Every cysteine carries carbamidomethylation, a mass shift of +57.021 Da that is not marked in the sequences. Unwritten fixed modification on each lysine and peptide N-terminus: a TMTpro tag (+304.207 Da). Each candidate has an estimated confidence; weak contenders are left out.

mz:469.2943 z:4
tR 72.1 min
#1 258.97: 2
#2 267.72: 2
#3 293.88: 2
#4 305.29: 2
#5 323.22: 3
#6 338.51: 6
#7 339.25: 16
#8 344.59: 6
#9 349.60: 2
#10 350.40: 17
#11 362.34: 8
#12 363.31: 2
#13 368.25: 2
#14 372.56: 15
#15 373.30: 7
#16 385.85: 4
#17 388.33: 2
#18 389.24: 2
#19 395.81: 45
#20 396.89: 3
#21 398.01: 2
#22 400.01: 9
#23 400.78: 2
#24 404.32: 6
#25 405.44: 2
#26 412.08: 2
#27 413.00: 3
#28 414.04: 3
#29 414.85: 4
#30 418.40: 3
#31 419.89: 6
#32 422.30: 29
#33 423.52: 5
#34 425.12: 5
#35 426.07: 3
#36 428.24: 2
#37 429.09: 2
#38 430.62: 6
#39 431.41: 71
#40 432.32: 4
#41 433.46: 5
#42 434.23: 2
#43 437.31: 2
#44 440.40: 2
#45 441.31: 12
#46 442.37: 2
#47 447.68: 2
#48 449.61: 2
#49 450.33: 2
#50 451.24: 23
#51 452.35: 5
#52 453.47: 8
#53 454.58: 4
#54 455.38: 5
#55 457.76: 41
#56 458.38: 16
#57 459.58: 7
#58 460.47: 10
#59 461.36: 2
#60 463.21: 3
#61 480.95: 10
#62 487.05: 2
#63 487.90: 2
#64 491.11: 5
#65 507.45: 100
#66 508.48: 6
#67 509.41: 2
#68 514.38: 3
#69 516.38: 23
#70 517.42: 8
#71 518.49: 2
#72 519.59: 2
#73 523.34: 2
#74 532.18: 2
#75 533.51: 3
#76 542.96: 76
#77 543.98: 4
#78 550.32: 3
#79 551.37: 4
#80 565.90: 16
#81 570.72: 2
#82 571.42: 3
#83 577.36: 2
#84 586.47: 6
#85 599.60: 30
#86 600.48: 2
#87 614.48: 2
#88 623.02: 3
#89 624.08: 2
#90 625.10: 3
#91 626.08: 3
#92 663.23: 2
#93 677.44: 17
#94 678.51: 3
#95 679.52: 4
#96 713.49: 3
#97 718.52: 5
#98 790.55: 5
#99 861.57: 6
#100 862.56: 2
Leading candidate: VLCLAVAVGHVK, probability 99%
Modifications: only the fixed ones; Precursor error: +0.7 ppm; Share of listed intensity explained: 62%; Bonds covered: 9 of 11; Organism: Homo sapiens
Assignments:
b4(2+) 395.81
y9(3+) 400.01
b1 404.32
b1 iso1 405.44
y5(2+) 422.30
b5(2+) 431.41
y1 451.24
y1 iso1 452.35
y10(3+) 453.47
y6(2+) 457.76
b6(2+) 480.95
y7(2+) 507.45
b7(2+) 516.38
y8(2+) 542.96
b8(2+) 565.90
y9(2+) 599.60
b3 677.44
b3 iso1 678.51
b4 790.55
b5 861.57
b5 iso1 862.56

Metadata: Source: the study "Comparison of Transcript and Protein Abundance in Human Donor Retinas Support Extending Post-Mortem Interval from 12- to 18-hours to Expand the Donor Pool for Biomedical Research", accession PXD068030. Derived from Homo sapiens. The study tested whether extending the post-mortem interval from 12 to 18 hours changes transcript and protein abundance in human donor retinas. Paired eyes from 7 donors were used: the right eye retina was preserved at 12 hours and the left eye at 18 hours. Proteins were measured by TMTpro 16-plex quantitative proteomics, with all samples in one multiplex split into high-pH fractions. Enzyme used for proteolysis: trypsin. Tandem mass spectra were obtained on Orbitrap Eclipse by means of CID fragmentation. Expect fragment mass errors of up to 0.5 m/z.